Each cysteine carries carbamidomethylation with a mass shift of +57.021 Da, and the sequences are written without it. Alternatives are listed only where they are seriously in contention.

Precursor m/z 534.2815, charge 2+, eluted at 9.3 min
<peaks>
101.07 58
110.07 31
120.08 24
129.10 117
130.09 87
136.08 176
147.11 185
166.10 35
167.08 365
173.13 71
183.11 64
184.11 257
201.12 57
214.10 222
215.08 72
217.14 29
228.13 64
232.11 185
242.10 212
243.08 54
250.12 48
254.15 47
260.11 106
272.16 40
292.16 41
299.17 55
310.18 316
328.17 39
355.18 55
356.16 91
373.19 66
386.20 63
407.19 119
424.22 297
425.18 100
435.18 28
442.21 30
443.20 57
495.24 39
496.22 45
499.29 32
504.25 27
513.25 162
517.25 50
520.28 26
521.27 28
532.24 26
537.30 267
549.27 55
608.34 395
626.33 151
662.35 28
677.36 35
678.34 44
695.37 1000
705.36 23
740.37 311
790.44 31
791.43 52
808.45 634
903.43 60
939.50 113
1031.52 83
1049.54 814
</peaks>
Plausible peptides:
1) QMLSALNYK [0.99]
Molecular formula: C47H78N12O14S; Bonds covered: 8 of 8; Order not shown by the fragments: none
Fragment matches: 695.37 [y6], 808.45 [y7], 608.34 [y5], 310.18 [y2], 740.37 [b7-H2O], 424.22 [y3], 537.30 [y4], 242.10 [b2-H2O], 232.11 [a2], 147.11 [y1], 136.08 [immonium Y], 513.25 [b5-H2O], 626.33 [b6-H2O], 407.19 [y3-NH3], 129.10 [y1-H2O], 939.50 [y8], 260.11 [b2], 356.16 [b3-NH3], 130.09 [y1-NH3], 173.13 [int LS-CO], 373.19 [b3], 183.11 [int LS-H2O], 228.13 [int LN], 386.20 [int SALN], 903.43 [b8-H2O], 101.07 [a1], 201.12 [int LS], 443.20 [b4-NH3], 355.18 [b3-H2O], 299.17 [int ALN], 243.08 [b2-NH3], 791.43 [y7-NH3], 254.15 [int LSA-H2O], 678.34 [y6-NH3], 292.16 [y2-H2O], 272.16 [int LSA], 677.36 [y6-H2O], 790.44 [y7-H2O], 442.21 [b4-H2O], 520.28 [y4-NH3]

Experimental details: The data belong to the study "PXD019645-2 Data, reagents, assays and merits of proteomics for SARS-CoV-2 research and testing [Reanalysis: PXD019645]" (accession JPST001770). Protein digestion was performed with trypsin. Note that the instrument was Orbitrap Fusion Lumos.